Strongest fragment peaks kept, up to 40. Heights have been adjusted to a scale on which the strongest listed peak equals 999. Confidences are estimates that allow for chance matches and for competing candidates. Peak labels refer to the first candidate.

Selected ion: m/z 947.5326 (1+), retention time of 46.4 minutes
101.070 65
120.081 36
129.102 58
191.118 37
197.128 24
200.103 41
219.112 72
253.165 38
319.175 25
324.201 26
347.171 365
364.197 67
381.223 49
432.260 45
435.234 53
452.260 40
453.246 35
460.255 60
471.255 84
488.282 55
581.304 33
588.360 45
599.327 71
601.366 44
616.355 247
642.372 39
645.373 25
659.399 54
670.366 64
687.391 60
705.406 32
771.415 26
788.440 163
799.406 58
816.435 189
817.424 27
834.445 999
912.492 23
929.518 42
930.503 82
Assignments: immonium Q at 101.070, immonium F at 120.081, a2 at 191.118, AQ internal at 200.103, b2 at 219.112, a3 at 319.175, b3 at 347.171, a4 at 432.260, b4 at 460.255, y4-NH3 at 471.255, y4 at 488.282, a5 at 588.360, b5-NH3 at 599.327, y5 at 601.366, b5 at 616.355, a6 at 659.399, b6-NH3 at 670.366, b6 at 687.391, a7 at 788.440, b7-NH3 at 799.406, b7 at 816.435, precursor-H2O at 929.518, precursor-NH3 at 930.503
Proposed peptide: FAQIRAEL (prob. 99%)
Theoretical neutral mass: 946.5236 Da; Precursor mass error: +1.8 ppm; Intensity explained: 56%; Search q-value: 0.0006; Order taken from the database: F1-A2

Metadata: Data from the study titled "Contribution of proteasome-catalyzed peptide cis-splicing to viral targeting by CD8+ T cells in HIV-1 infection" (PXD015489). Taxon: Homo sapiens. Sample details: strain: C8166; material: T cell line cells; treatment: uninfected; extract: HLA class I-bound peptides (W6/32 immunoprecipitation). Which protease was used? None; the peptides were measured undigested. Instrument | Orbitrap Fusion Lumos.